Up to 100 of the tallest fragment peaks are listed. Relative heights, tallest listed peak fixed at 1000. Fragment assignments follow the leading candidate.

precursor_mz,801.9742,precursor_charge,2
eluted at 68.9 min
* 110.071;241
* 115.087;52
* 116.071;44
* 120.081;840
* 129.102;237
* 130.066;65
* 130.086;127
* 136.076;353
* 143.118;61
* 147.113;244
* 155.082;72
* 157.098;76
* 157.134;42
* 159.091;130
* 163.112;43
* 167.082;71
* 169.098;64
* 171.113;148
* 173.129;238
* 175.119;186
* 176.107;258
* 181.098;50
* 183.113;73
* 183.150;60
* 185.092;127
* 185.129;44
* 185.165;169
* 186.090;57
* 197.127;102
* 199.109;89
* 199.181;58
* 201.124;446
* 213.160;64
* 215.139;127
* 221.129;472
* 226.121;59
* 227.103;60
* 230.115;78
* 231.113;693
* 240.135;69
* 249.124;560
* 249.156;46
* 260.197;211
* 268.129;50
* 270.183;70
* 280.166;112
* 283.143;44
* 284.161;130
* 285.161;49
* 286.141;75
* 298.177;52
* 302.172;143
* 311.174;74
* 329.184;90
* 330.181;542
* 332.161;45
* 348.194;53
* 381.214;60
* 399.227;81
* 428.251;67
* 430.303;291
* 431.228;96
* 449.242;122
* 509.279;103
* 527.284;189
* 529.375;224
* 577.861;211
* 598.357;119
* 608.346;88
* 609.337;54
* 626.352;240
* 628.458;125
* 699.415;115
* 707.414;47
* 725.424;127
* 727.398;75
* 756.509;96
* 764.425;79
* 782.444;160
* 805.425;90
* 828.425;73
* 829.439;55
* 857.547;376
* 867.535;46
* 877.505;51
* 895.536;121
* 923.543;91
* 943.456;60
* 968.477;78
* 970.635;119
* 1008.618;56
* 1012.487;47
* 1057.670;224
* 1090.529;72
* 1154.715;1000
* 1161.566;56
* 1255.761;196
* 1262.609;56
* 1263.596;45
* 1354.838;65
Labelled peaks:
mz,ion
147.113,y1 +K
260.197,y2 +L
430.303,y4 +GI
529.375,y5 +V
756.509,y7 +QV
857.547,y8 +T
970.635,y9 +I
1057.670,y10 +S
1154.715,y11 +P
577.861,y11++
1255.761,y12 +T
1354.838,y13 +V
249.124,b2 +FT
348.194,b3 +V
449.242,b4 +T
129.102,y1-H2O
130.086,y1-NH3
231.113,b2-H2O
330.181,b3-H2O
431.228,b4-H2O
829.439,b8-H2O
221.129,a2
143.118,internal-GI-CO
157.098,internal-VG
167.082,internal-PS-H2O
171.113,internal-GI
173.129,internal-TV-CO
181.098,internal-TP-H2O
183.113,internal-TV-H2O
185.092,internal-PS
197.127,internal-IT-H2O
199.109,internal-TP
201.124,internal-TV
215.139,internal-IT
230.115,internal-TQ
268.129,internal-TPS-H2O
270.183,internal-VGI
280.166,internal-VTP-H2O
284.161,internal-TVT-H2O
286.141,internal-TPS
298.177,internal-VTP
302.172,internal-TVT
311.174,internal-TQV-H2O
329.184,internal-TQV
399.227,internal-TVTP
428.251,internal-TQVV
527.284,internal-PSITQ
626.352,internal-PSITQV
120.081,Imm-F
Leading candidate: FTVTPSITQVVGILK
Chance of being right: 99%
PTMs: none
Stretches of unproven order: F1-T2, Q9-V10, G12-I13
Apparently also in the isolation window: ELPTAFDYIEFTR (2+, m/z 801.40): y1 175.119, y6 828.425, y7 943.456, y8 1090.529, y9 1161.566, y10 1262.609

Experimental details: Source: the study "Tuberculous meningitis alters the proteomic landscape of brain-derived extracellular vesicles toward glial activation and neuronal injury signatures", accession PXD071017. The sample was prepared from Oryctolagus cuniculus. Sample conditions: material: brain-derived extracellular vesicles. Protease used: trypsin. Note that the instrument was Orbitrap Exploris 240.